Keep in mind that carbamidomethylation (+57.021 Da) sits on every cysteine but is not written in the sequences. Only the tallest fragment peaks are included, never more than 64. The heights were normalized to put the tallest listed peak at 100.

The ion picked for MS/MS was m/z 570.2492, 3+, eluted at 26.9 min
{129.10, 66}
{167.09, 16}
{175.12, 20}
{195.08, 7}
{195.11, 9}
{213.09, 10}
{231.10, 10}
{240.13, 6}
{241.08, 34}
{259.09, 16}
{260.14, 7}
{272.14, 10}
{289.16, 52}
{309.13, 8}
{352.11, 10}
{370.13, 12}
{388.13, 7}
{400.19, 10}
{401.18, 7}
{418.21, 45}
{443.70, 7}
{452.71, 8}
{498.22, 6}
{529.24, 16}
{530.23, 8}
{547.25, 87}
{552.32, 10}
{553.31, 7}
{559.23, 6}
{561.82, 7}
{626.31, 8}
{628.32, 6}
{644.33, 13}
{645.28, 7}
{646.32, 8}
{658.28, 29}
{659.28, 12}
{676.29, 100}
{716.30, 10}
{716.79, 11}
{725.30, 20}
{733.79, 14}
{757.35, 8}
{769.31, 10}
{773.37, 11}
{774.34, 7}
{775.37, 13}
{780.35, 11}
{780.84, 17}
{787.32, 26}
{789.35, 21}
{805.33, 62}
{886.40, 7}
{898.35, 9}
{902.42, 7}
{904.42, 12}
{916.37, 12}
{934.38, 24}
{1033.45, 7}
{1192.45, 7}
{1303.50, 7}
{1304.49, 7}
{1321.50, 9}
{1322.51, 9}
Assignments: y1 +R (175.12) | y2 +N (289.16) | y3 +E (418.21) | y4 +E (547.25) | y5 +E (676.29) | y6 +E (805.33) | y7 +E (934.38) | y9 +EE (1192.45) | y10 +E (1321.50) | y11++ +K (725.30) | y12++ +K (789.35) | b2 +MK (260.14) | b5 +KEE (646.32) | b6 +E (775.37) | b7 +E (904.42) | b7++ (452.71) | b8 +E (1033.45) | y2-NH3 (272.14) | y3-H2O (400.19) | y3-NH3 (401.18) | y4-H2O (529.24) | y4-NH3 (530.23) | y5-H2O (658.28) | y5-NH3 (659.28) | y6-H2O (787.32) | y7-H2O (916.37) | y10-H2O (1303.50) | y10-NH3 (1304.49) | y11-H2O++ (716.30) | y11-NH3++ (716.79) | y12-H2O++ (780.35) | y12-NH3++ (780.84) | b5-H2O (628.32) | b6-H2O (757.35) | b7-H2O (886.40) | b7-H2O++ (443.70) | internal-EE-CO (231.10) | internal-EE-H2O (241.08) | internal-EE (259.09) | internal-EEE-H2O (370.13) | internal-EEE (388.13) | y10 isotope (1322.51)
Peptide matches:
* MKKEEEEEEEENR 99%
Modified residues: none; Formula: C67H109N19O31S; Monoisotopic mass: 1707.7258 Da; Matched intensity: 76%; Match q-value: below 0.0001; Protein match: Protein FAM177A1 (FAM177A1, Q8N128); Taxon: Homo sapiens; Observed mass: 1707.726 Da; Order not shown by the fragments: none

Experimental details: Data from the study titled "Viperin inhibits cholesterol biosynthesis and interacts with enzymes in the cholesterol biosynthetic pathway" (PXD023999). This one is from Homo sapiens. Sample details: strain: HEK293T; material: cells; genotype: 3x-FLAG-viperin overexpression; treatment: anti-FLAG pull-down; extract: anti-FLAG immunoprecipitation. The digestion used trypsin. Fragmentation by HCD; spectra measured on Orbitrap Fusion.